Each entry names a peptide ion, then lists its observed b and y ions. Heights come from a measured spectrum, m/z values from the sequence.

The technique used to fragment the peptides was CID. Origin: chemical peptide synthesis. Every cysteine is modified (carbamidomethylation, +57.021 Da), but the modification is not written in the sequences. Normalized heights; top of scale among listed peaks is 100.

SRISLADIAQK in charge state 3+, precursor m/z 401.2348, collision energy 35
#1 (147.113 | 15) <y1>
#2 (173.608 | 6) <y3^2+>
#3 (230.150 | 12) <y4^2+>
#4 (244.140 | 3) <b2>
#5 (275.171 | 9) <y2>
#6 (279.174 | 26) <b5^2+>
#7 (287.663 | 38) <y5^2+>
#8 (314.692 | 100) <b6^2+>
#9 (323.182 | 41) <y6^2+>
#10 (346.208 | 74) <y3>
#11 (357.224 | 3) <b3>
#12 (372.206 | 53) <b7^2+>
#13 (379.724 | 9) <y7^2+>
#14 (428.748 | 94) <b8^2+>
#15 (444.257 | 9) <b4>
#16 (459.293 | 26) <y4>
#17 (464.267 | 15) <b9^2+>
#18 (528.296 | 18) <b10^2+>
#19 (557.341 | 68) <b5>
#20 (557.833 | 15) <y10^2+>
#21 (574.320 | 88) <y5>
#22 (628.378 | 29) <b6>
#23 (645.357 | 29) <y6>
#24 (743.405 | 18) <b7>

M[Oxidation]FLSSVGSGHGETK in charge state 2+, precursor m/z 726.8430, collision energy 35
#1 (248.160 | 10) <y2>
#2 (295.111 | 23) <b2>
#3 (377.203 | 2) <y3>
#4 (408.195 | 45) <b3>
#5 (434.225 | 18) <y4>
#6 (495.227 | 11) <b4>
#7 (523.249 | 3) <y11^2+>
#8 (571.283 | 10) <y5>
#9 (579.791 | 11) <y12^2+>
#10 (582.259 | 3) <b5>
#11 (628.305 | 19) <y6>
#12 (653.790 | 8) <b13^2+>
#13 (681.328 | 15) <b6>
#14 (715.337 | 19) <y7>
#15 (772.358 | 100) <y8>
#16 (825.381 | 2) <b8>
#17 (871.427 | 32) <y9>
#18 (882.403 | 2) <b9>
#19 (958.459 | 48) <y10>
#20 (1019.461 | 18) <b10>
#21 (1045.491 | 97) <y11>
#22 (1076.483 | 5) <b11>
#23 (1158.575 | 31) <y12>
#24 (1205.526 | 27) <b12>
#25 (1305.643 | 2) <y13>
#26 (1306.573 | 8) <b13>

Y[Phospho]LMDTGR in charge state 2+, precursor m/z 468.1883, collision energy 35
#1 (175.119 | 3) <y1>
#2 (232.140 | 10) <y2>
#3 (333.188 | 20) <y3>
#4 (357.121 | 67) <b2>
#5 (448.215 | 76) <y4>
#6 (488.161 | 24) <b3>
#7 (579.255 | 100) <y5>
#8 (603.188 | 12) <b4>
#9 (692.340 | 3) <y6>
#10 (704.236 | 8) <b5>
#11 (761.258 | 2) <b6>

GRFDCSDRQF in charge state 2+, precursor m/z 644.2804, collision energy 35
#1 (214.130 | 5) <b2>
#2 (294.145 | 2) <y2>
#3 (361.198 | 4) <b3>
#4 (450.246 | 76) <y3>
#5 (476.225 | 100) <b4>
#6 (497.712 | 56) <b8^2+>
#7 (537.719 | 2) <y8^2+>
#8 (561.741 | 31) <b9^2+>
#9 (565.273 | 5) <y4>
#10 (615.770 | 5) <y9^2+>
#11 (636.256 | 33) <b5>
#12 (652.305 | 6) <y5>
#13 (723.288 | 6) <b6>
#14 (812.336 | 94) <y6>
#15 (838.315 | 92) <b7>
#16 (927.362 | 14) <y7>
#17 (994.416 | 4) <b8>
#18 (1074.431 | 15) <y8>

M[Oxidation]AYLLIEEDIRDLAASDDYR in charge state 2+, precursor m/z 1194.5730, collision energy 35
#1 (338.182 | 34) <y2>
#2 (453.209 | 33) <y3>
#3 (495.227 | 4) <b4>
#4 (568.236 | 1) <y4>
#5 (608.311 | 7) <b5>
#6 (647.823 | 7) <y11^2+>
#7 (655.268 | 7) <y5>
#8 (682.350 | 7) <b11^2+>
#9 (721.395 | 15) <b6>
#10 (726.305 | 16) <y6>
#11 (739.863 | 15) <b12^2+>
#12 (769.858 | 12) <y13^2+>
#13 (796.405 | 7) <b13^2+>
#14 (797.342 | 19) <y7>
#15 (831.924 | 7) <b14^2+>
#16 (834.379 | 15) <y14^2+>
#17 (850.438 | 18) <b7>
#18 (867.443 | 9) <b15^2+>
#19 (890.921 | 4) <y15^2+>
#20 (910.427 | 100) <y8>
#21 (910.959 | 22) <b16^2+>
#22 (947.463 | 13) <y16^2+>
#23 (968.472 | 12) <b17^2+>
#24 (979.480 | 12) <b8>
#25 (1004.005 | 10) <y17^2+>
#26 (1025.453 | 25) <y9>
#27 (1085.537 | 15) <y18^2+>
#28 (1094.507 | 36) <b9>
#29 (1107.517 | 10) <b19^2+>
#30 (1121.055 | 28) <y19^2+>
#31 (1181.555 | 6) <y10>
#32 (1207.592 | 1) <b10>
#33 (1294.639 | 100) <y11>
#34 (1363.693 | 10) <b11>
#35 (1409.666 | 12) <y12>
#36 (1478.720 | 36) <b12>
#37 (1538.708 | 13) <y13>
#38 (1591.804 | 7) <b13>
#39 (1662.841 | 7) <b14>
#40 (1667.751 | 3) <y14>
#41 (1733.878 | 10) <b15>
#42 (1780.835 | 3) <y15>
#43 (1820.910 | 3) <b16>
#44 (1893.919 | 1) <y16>
#45 (1935.937 | 19) <b17>

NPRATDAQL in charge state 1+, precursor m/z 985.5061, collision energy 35
#1 (368.204 | 3) <b3>
#2 (540.289 | 2) <b5>
#3 (655.316 | 100) <b6>
#4 (726.353 | 4) <b7>
#5 (774.410 | 24) <y7>
#6 (854.411 | 11) <b8>
#7 (871.463 | 5) <y8>

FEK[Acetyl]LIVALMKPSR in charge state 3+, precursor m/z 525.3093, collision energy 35
#1 (277.118 | 8) <b2>
#2 (309.673 | 1) <y5^2+>
#3 (359.204 | 9) <y3>
#4 (366.215 | 2) <y6^2+>
#5 (401.734 | 5) <y7^2+>
#6 (422.252 | 1) <b7^2+>
#7 (447.224 | 18) <b3>
#8 (451.268 | 8) <y8^2+>
#9 (487.299 | 6) <y4>
#10 (507.810 | 27) <y9^2+>
#11 (560.308 | 3) <b4>
#12 (564.352 | 51) <y10^2+>
#13 (618.339 | 8) <y5>
#14 (649.405 | 100) <y11^2+>
#15 (673.392 | 2) <b5>
#16 (713.926 | 14) <y12^2+>
#17 (731.423 | 4) <y6>
#18 (772.460 | 2) <b6>
#19 (802.460 | 4) <y7>
#20 (843.497 | 3) <b7>
#21 (901.529 | 3) <y8>
#22 (956.582 | 1) <b8>
#23 (1014.613 | 1) <y9>

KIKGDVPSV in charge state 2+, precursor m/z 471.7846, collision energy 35
#1 (205.118 | 19) <y2>
#2 (242.186 | 4) <b2>
#3 (271.668 | 1) <b5^2+>
#4 (302.171 | 100) <y3>
#5 (351.195 | 1) <y7^2+>
#6 (369.729 | 32) <b7^2+>
#7 (370.281 | 15) <b3>
#8 (401.239 | 14) <y4>
#9 (413.245 | 76) <b8^2+>
#10 (427.303 | 3) <b4>
#11 (542.330 | 13) <b5>
#12 (573.288 | 2) <y6>
#13 (641.398 | 92) <b6>
#14 (701.383 | 12) <y7>
#15 (738.451 | 11) <b7>
#16 (814.467 | 14) <y8>
#17 (825.483 | 8) <b8>

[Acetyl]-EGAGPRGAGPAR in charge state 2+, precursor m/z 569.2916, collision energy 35
#1 (175.119 | 5) <y1>
#2 (229.082 | 8) <b2>
#3 (300.119 | 3) <b3>
#4 (334.162 | 1) <b7^2+>
#5 (343.209 | 2) <y3>
#6 (391.225 | 3) <y8^2+>
#7 (400.230 | 7) <y4>
#8 (419.736 | 3) <y9^2+>
#9 (446.717 | 4) <b10^2+>
#10 (455.254 | 2) <y10^2+>
#11 (471.267 | 4) <y5>
#12 (483.765 | 100) <y11^2+>
#13 (528.289 | 17) <y6>
#14 (610.294 | 5) <b6>
#15 (667.316 | 3) <b7>
#16 (738.353 | 5) <b8>
#17 (795.374 | 10) <b9>
#18 (892.427 | 2) <b10>
#19 (963.464 | 13) <b11>